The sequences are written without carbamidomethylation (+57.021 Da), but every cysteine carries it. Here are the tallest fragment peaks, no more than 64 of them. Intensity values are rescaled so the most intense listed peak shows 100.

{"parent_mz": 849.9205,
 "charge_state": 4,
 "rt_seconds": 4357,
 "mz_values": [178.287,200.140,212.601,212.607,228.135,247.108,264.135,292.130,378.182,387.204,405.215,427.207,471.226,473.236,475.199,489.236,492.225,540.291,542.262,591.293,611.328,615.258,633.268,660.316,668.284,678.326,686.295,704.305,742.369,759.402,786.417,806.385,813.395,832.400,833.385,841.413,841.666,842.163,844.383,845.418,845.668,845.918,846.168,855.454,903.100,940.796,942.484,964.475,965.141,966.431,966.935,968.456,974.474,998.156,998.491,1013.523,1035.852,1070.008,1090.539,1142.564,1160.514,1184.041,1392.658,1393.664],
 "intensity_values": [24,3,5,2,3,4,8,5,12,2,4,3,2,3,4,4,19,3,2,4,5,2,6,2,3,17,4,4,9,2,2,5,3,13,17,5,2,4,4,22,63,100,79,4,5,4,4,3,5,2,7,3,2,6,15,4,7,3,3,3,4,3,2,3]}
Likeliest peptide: QYITALNIIHYMHDKYSYEASLMALHDR
How sure: 99%
Chemical formula: C153H230N40O44S2
Calculated mass: 3395.6431 Da
Mass error: +2.9 ppm
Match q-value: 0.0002
Neutral mass: 3395.653 Da
Stretches of unproven order: Q1-Y2, N7-I9, H10-M12, H13-Y16, S17-Y18, H26-R28
Ions assigned:
a2	264.135
b2	292.130
b3-H2O	387.204
b3	405.215
y3	427.207
b4-NH3	489.236
y4	540.291
int KYSY	542.262
y5	611.328
y6	742.369
b7-H2O	786.417
p-H2O 4+	845.418
p-NH3 4+	845.668
p-NH3 4+ isotope	845.918
p-NH3 4+ 2nd isotope	846.168
y7	855.454
y22 3+	903.100
y23 3+	940.796
y8	942.484
y24 3+	964.475
y16 2+	968.456
y25 3+	998.156
y25 3+ isotope	998.491
y9	1013.523
y26 3+	1035.852
y10	1142.564
y19 2+	1184.041
y12	1392.658
b23 2+	1393.664

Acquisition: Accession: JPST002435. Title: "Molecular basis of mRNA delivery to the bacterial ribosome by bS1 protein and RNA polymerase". The biological material was derived from Escherichia coli. The study examines how the 30S ribosomal subunit is recruited to mRNAs by ribosomal protein bS1 and RNA polymerase, combining cryo-EM, single-molecule fluorescence and whole-cell cross-linking mass spectrometry. These runs are peptide size-exclusion fractions of one cross-linked E. coli sample enriched by RNA polymerase (RpoB) pull-down, each injected once or twice. Conditions of this sample: fraction: peptide SEC fraction 8. Protease used: trypsin. The mass spectrometer used was Orbitrap Fusion Lumos, with HCD as the fragmentation method.